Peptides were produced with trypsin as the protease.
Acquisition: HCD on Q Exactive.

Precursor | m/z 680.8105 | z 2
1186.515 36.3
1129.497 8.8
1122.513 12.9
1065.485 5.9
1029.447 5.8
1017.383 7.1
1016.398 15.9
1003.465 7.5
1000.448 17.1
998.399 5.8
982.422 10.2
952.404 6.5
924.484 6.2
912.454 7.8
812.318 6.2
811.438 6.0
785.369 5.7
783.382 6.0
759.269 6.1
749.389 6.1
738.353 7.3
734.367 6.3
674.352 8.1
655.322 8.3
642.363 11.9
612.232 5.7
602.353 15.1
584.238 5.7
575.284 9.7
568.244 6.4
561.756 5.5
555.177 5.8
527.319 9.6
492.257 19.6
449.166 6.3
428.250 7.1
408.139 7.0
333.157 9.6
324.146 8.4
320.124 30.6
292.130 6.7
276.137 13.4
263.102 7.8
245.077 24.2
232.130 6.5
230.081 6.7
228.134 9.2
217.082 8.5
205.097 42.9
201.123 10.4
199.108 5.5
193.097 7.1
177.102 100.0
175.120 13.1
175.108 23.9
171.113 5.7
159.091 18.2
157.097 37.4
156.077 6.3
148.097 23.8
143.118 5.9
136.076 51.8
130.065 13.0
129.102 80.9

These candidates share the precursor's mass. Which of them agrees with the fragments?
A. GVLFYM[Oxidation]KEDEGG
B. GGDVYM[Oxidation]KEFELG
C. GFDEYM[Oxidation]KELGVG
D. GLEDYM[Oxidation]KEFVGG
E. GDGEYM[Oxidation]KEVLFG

C, namely GFDEYM[Oxidation]KELGVG. Series b and y, matched ions: 1 for A, 1 for B, 13 for C, 5 for D and 1 for E.

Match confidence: 0.99
Peak assignments: [(136.076, "immonium Y"), (143.118, "int(LG-CO)"), (157.097, "y2-H2O"), (171.113, "int(LG)"), (175.108, "y2"), (177.102, "a2"), (205.097, "b2"), (217.082, "int(DE-CO)"), (232.130, "y3"), (245.077, "int(DE)"), (263.102, "int(FD)"), (276.137, "int(M[Oxidation]K)"), (292.130, "a3"), (320.124, "b3"), (408.139, "int(DEY)"), (428.250, "int(KELG)"), (449.166, "b4"), (555.177, "int(DEYM[Oxidation])"), (568.244, "int(EYM[Oxidation]K)"), (584.238, "a5"), (602.353, "y6"), (612.232, "b5"), (749.389, "y7"), (759.269, "b6"), (912.454, "y8"), (952.404, "b8-CH4SO"), (998.399, "b8-H2O"), (1016.398, "b8"), (1122.513, "b10-CH4SO"), (1129.497, "b9"), (1186.515, "b10")]